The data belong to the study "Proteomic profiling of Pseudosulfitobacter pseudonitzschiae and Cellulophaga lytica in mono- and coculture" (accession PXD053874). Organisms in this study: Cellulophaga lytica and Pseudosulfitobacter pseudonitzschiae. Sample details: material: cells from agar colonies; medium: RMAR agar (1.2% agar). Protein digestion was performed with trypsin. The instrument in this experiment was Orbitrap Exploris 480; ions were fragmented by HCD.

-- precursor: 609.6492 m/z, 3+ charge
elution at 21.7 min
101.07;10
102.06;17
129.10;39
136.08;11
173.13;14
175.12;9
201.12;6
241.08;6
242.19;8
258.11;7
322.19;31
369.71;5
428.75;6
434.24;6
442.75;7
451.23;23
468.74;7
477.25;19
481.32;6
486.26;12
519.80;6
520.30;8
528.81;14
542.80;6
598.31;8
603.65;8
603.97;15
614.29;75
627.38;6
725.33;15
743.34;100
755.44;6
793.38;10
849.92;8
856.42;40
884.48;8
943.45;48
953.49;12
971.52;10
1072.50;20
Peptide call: KLKQEQESLEYEFR (confidence 0.99)
Elemental formula: C81H127N21O27
Theoretical neutral mass: 1825.9210 Da
Source protein: Band 7 protein (Celly_2960, F0RCP5)
Species: Cellulophaga lytica
Precursor neutral mass: 1825.926 Da
Order not shown by the fragments: K3-E5
Explained peaks:
mz,ion
101.07,immonium Q
102.06,immonium E
136.08,immonium Y
173.13,int(SL-CO)
175.12,y1
201.12,int(SL)
242.19,b2
258.11,int(QE)
322.19,y2
369.71,b6-NH3²⁺
434.24,b7-NH3²⁺
442.75,b7²⁺
451.23,y3
481.32,b4-NH3
486.26,b8²⁺
542.80,b9²⁺
603.65,precursor-H2O³⁺
603.97,precursor-NH3³⁺
614.29,y4
627.38,b5
725.33,y5-H2O
743.34,y5
755.44,b6
793.38,y12²⁺
849.92,y13²⁺
856.42,y6
884.48,b7
943.45,y7
971.52,b8
1072.50,y8